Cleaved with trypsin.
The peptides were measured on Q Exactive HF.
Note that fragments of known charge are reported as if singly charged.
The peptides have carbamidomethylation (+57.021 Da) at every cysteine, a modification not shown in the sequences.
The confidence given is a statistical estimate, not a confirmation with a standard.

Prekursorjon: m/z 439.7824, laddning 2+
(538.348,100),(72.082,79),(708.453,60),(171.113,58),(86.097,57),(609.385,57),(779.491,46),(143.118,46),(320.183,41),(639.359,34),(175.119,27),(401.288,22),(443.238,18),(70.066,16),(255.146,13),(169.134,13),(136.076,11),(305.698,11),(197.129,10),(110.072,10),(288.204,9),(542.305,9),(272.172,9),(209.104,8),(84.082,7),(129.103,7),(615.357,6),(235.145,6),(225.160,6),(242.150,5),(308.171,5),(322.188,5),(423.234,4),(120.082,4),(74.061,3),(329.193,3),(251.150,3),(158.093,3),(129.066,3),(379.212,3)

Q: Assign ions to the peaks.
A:
- y1+ +R, 175.119
- y2+ +L, 288.204
- y3+ +I, 401.288
- y4+ +H, 538.348
- y5+ +A, 609.385
- y6+ +V, 708.453
- y7+ +A, 779.491
- b2+ +VA, 171.113
- y1-NH3+, 158.093
- a2+, 143.118
- int(AH), 209.104
- int(AVA), 242.150
- int(HI), 251.150
- int(VAH), 308.171
- int(AHI), 322.188
- int(AVAH), 379.212
- imm(V), 72.082
- imm(L/I), 86.097
- imm(H), 110.072

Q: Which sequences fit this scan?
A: VAVAHILR
How sure: high, 99%

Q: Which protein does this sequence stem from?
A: Uncharacterized protein (SMACR_08935, A0A8S8ZPW9), residues 216 to 223.

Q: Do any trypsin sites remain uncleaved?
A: No, none.